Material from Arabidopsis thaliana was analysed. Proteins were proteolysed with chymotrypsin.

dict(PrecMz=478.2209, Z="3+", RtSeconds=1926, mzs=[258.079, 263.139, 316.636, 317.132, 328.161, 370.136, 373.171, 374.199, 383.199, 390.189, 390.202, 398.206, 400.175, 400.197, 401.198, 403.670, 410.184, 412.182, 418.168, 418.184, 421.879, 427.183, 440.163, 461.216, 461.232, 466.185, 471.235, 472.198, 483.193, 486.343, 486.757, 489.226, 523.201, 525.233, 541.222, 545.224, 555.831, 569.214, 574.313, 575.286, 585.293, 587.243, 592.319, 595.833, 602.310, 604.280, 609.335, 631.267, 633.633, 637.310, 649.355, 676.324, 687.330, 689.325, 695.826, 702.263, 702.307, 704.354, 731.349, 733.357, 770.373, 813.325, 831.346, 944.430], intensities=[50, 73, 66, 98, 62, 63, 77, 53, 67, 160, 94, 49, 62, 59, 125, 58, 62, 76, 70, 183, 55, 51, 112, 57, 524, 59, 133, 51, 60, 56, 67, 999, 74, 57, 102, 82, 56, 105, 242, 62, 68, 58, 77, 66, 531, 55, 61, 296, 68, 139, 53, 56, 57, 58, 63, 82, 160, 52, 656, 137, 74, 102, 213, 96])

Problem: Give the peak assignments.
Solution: 263.14 y2 +PF, 400.20 y3 +H, 471.24 y4 +A, 631.27 y5 +C(cam), 702.31 y6 +A, 831.35 y7 +E, 944.43 y8 +L, 418.18 b3 +RC(cam)T, 489.23 b4 +A, 602.31 b5 +L, 731.35 b6 +E, 813.33 y7-18, 400.18 b3-18, 472.20 b4-17, 390.19 a3, 461.23 a4, 574.31 a5, 466.19 int(C(cam)AHP)

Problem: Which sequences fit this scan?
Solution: RC(cam)TALEAC(cam)AHPF
Confidence: near certain, 99%

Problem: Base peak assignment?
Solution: m/z 489.226: b4, the first 4 residues (RCTA), charge 1+.

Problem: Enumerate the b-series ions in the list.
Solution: b3, b4, b5 and b6.

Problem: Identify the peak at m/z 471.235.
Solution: Ion y4 is the peak at m/z 471.235: the last 4 residues (AHPF), charge 1+.

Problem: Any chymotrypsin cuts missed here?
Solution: 1 (after L5).